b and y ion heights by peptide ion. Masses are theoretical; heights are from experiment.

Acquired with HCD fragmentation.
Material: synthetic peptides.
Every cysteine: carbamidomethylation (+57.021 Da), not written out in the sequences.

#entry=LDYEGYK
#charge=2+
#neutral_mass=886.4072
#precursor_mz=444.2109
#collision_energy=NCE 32
m/z;int;Ion
147.113;49;y_1
229.118;20;b_2
310.176;18;y_2
367.198;51;y_3
496.240;28;y_4
659.304;68;y_5
774.330;100;y_6

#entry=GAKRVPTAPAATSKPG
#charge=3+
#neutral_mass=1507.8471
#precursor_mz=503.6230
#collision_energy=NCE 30
m/z;int;Ion
129.066;4;b_2
173.092;100;y_2
301.187;5;y_3
364.701;36;y_8²⁺
388.219;4;y_4
391.238;17;b_8²⁺
439.764;3;b_9²⁺
475.283;10;b_10²⁺
489.267;13;y_5
510.801;10;b_11²⁺
560.304;15;y_6
561.325;12;b_12²⁺
604.841;11;b_13²⁺
609.383;2;b_6
631.341;8;y_7
668.888;30;b_14²⁺
710.431;4;b_7
728.394;17;y_8
781.468;14;b_8
1020.595;5;b_11
1121.643;4;b_12

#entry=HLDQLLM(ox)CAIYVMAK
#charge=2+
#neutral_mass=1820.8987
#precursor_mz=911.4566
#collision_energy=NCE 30
m/z;int;Ion
147.113;54;y_1
218.150;22;y_2
251.150;100;b_2
349.190;57;y_3
448.259;23;y_4
494.236;23;b_4
514.239;16;b_8²⁺
549.757;29;b_9²⁺
606.299;57;b_10²⁺
607.320;55;b_5
611.322;26;y_5
687.831;23;b_11²⁺
720.404;20;b_6
867.439;22;b_7
1098.507;68;b_9
1102.509;21;y_9
1211.591;59;b_10
1328.677;19;y_11
1374.654;24;b_11
1571.763;22;y_13

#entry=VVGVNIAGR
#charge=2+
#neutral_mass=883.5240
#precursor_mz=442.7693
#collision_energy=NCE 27
m/z;int;Ion
199.144;19;b_2
232.140;2;y_2
256.166;9;b_3
303.178;7;y_3
393.235;4;y_8²⁺
416.262;4;y_4
530.305;23;y_5
629.373;5;y_6
686.394;100;y_7
785.463;8;y_8

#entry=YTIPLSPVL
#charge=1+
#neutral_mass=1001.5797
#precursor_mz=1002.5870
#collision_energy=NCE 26
m/z;int;Ion
231.170;1;y_2
265.118;1;b_2
328.223;28;y_3
378.202;2;b_3
415.255;18;y_4
475.255;4;b_4
588.339;4;b_5
625.392;100;y_6
675.371;19;b_6
738.476;10;y_7
871.492;4;b_8

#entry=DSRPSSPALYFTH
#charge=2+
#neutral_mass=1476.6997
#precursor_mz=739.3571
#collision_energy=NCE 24
m/z;int;Ion
156.077;80;y_1
257.124;41;y_2
359.167;9;b_3
404.193;21;y_3
456.233;4;b_9²⁺
537.764;15;b_10²⁺
560.277;2;y_10²⁺
567.256;14;y_4
611.299;9;b_11²⁺
630.284;4;b_6
638.328;3;y_11²⁺
661.822;14;b_12²⁺
680.340;5;y_5
681.844;100;y_12²⁺
798.374;7;b_8
848.430;5;y_7
911.458;20;b_9
1074.521;25;b_10
1119.547;7;y_10
1221.590;21;b_11
1322.638;25;b_12

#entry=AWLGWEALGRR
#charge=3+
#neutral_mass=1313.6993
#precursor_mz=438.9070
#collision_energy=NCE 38
m/z;int;Ion
175.119;50;y_1
251.166;3;y_4²⁺
258.124;56;b_2
286.685;28;y_5²⁺
351.206;10;y_6²⁺
371.208;20;b_3
388.242;10;y_3
444.246;19;y_7²⁺
472.757;96;y_8²⁺
501.326;8;y_4
529.299;100;y_9²⁺
572.363;16;y_5
622.338;5;y_10²⁺
701.405;13;y_6
927.472;18;b_8
944.506;4;y_8

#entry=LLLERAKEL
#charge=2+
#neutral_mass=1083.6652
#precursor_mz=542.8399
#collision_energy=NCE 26
m/z;int;Ion
132.102;4;y_1
227.175;44;b_2
261.145;7;y_2
340.259;2;b_3
389.239;3;y_3
412.771;6;b_7²⁺
429.756;31;y_7²⁺
477.293;69;b_8²⁺
486.298;47;y_8²⁺
616.378;7;y_5
625.403;3;b_5
696.440;5;b_6
745.420;27;y_6
824.535;37;b_7
858.504;100;y_7
953.578;4;b_8
971.588;20;y_8

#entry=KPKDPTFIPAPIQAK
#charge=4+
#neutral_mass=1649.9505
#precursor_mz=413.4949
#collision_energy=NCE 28
m/z;int;Ion
147.113;7;y_1
218.150;9;y_2
226.155;3;b_2
278.676;73;y_5²⁺
334.192;2;b_6²⁺
346.208;19;y_3
362.721;3;y_7²⁺
407.727;32;b_7²⁺
459.293;27;y_4
464.269;100;b_8²⁺
469.277;4;b_4
512.795;12;b_9²⁺
548.313;14;b_10²⁺
556.345;87;y_5
566.330;1;b_5
627.382;5;y_6
649.361;2;y_12²⁺
667.377;3;b_6
724.435;3;y_7
814.446;19;b_7
927.530;7;b_8

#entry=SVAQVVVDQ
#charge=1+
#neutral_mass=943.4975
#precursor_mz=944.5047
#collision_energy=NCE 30
m/z;int;Ion
147.076;13;y_1
187.108;43;b_2
258.145;14;b_3
262.103;35;y_2
361.172;9;y_3
386.203;84;b_4
460.240;8;y_4
485.272;100;b_5
559.309;8;y_5
584.340;49;b_6